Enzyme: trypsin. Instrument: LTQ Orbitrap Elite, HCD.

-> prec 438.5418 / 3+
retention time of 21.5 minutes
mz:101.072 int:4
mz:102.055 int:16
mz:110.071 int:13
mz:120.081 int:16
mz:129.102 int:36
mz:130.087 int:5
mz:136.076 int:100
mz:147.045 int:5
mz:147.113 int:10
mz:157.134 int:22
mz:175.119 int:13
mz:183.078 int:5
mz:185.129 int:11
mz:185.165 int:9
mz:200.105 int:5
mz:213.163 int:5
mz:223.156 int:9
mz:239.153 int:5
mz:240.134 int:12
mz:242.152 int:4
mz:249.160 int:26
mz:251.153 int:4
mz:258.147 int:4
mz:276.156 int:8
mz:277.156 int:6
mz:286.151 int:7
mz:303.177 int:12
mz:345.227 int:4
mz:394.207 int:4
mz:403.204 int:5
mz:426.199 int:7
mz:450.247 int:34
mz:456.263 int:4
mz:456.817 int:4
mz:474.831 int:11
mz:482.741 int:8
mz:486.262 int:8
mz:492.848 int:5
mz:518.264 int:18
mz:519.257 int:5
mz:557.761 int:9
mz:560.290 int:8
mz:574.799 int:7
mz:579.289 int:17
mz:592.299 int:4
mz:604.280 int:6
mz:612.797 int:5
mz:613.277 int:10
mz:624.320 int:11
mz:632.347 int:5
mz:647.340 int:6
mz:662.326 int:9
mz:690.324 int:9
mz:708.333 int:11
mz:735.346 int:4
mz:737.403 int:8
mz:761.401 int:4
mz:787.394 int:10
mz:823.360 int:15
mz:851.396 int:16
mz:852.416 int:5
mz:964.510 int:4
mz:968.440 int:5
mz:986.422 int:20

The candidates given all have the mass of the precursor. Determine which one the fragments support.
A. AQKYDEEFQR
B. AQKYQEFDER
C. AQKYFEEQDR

The peptide is AQKYDEEFQR (A).

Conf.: confident, 99%
Fragment assignments: 175.119 -> y1 +R, 303.177 -> y2 +Q, 450.247 -> y3 +F, 579.289 -> y4 +E, 708.333 -> y5 +E, 823.360 -> y6 +D, 986.422 -> y7 +Y, 557.761 -> y8 2+ +K, 200.105 -> b2 +AQ, 286.151 -> y2-NH3, 690.324 -> y5-H2O, 613.277 -> y9-NH3 2+, 183.078 -> b2-NH3, 101.072 -> imm. Q, 102.055 -> imm. E, 120.081 -> imm. F, 136.076 -> imm. Y